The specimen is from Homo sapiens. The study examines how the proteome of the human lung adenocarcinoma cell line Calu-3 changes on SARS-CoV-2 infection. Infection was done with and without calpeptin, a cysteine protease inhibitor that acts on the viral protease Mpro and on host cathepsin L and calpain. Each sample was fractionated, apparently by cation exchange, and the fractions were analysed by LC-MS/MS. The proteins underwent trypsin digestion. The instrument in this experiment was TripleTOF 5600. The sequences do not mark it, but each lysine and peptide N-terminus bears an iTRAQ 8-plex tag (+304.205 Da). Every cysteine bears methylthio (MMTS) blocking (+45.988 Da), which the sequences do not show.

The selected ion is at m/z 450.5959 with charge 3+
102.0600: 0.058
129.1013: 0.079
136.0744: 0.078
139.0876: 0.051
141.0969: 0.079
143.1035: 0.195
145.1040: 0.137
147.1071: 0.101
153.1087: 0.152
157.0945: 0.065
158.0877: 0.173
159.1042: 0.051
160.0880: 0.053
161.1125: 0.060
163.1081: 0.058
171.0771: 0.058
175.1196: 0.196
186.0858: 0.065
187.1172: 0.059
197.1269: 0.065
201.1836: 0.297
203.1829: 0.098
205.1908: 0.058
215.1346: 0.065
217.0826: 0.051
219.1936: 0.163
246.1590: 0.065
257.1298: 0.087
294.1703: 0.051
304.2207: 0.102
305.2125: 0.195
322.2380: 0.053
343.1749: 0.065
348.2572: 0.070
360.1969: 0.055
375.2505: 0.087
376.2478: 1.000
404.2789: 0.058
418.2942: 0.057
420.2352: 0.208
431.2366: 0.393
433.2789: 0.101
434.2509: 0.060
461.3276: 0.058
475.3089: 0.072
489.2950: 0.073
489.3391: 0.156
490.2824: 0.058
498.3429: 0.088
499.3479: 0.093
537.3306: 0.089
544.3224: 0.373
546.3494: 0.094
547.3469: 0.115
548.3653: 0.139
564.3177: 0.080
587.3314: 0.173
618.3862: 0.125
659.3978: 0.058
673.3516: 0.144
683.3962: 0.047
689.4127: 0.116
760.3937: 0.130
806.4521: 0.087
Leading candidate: ALTSELANAR (0.99)
Modifications: only the fixed ones | Elemental formula: C50[13C]7H100N17[15N]O19 | Error: +3.1 ppm | Backbone bonds with an ion: 9 of 9 | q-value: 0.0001 | Taxon: Homo sapiens
Fragment matches: 175.1196 (y_1) | 246.1590 (y_2) | 360.1969 (y_3) | 431.2366 (y_4) | 544.3224 (y_5) | 673.3516 (y_6) | 760.3937 (y_7) | 376.2478 (b_1) | 489.3391 (b_2) | 806.4521 (b_5) | 343.1749 (y_3-NH3) | 659.3978 (b_4-H2O) | 348.2572 (a_1) | 305.2125 (whole tag)